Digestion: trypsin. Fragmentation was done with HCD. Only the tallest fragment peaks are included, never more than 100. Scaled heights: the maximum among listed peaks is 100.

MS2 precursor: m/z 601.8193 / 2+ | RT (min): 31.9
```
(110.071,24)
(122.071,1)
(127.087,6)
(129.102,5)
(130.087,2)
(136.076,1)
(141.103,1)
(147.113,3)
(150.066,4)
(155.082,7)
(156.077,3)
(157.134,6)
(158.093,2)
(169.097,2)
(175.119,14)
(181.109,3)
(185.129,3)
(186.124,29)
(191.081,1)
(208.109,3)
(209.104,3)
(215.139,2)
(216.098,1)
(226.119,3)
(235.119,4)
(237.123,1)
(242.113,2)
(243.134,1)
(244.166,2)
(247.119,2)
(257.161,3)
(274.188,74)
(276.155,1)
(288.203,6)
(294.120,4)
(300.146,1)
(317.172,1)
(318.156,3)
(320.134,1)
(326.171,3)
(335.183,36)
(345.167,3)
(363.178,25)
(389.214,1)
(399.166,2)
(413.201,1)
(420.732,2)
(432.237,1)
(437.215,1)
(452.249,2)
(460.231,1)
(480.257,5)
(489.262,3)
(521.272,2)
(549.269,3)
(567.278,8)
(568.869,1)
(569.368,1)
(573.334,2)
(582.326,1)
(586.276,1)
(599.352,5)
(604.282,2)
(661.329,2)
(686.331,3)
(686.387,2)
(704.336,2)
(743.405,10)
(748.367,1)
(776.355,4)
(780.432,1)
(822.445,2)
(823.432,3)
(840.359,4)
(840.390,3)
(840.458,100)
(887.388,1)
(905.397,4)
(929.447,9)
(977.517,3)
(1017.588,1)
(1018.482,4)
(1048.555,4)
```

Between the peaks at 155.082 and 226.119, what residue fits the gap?
The peaks are 71.037 apart, matching alanine (A) with residue mass 71.037.

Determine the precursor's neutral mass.
Computed: 1201.624 Da. Method: (m/z − 1.00728) × 2.

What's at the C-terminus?
Arginine, R.

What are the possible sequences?
GPAHPGSPIDVR, 99%

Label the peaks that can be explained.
{"175.119": "y1+", "274.188": "y2+", "389.214": "y3+", "599.352": "y5+", "686.387": "y6+", "743.405": "y7+", "840.458": "y8+", "420.732": "y8++", "977.517": "y9+", "489.262": "y9++", "1048.555": "y10+", "155.082": "b2+", "226.119": "b3+", "363.178": "b4+", "460.231": "b5+", "604.282": "b7+", "929.447": "b10+", "158.093": "y1-NH3+", "257.161": "y2-NH3+", "582.326": "y5-NH3+", "335.183": "y6-NH3++", "822.445": "y8-H2O+", "823.432": "y8-NH3+", "480.257": "y9-H2O++", "208.109": "b3-H2O+", "345.167": "b4-H2O+", "586.276": "b7-H2O+", "127.087": "a2+", "432.237": "a5+", "141.103": "PA-CO internal", "169.097": "PA internal", "181.109": "AH-CO internal", "209.104": "AH internal", "235.119": "HP internal", "242.113": "PGS internal", "326.171": "PID internal", "413.201": "SPID internal", "452.249": "PGSPI internal", "567.278": "PGSPID internal", "110.071": "imm. H"}

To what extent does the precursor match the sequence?
Theoretical m/z = 601.8175, thus error = +3.1 ppm.

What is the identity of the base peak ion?
The signal at m/z 840.458 is annotated y8+: the last 8 residues (PGSPIDVR), charge 1+.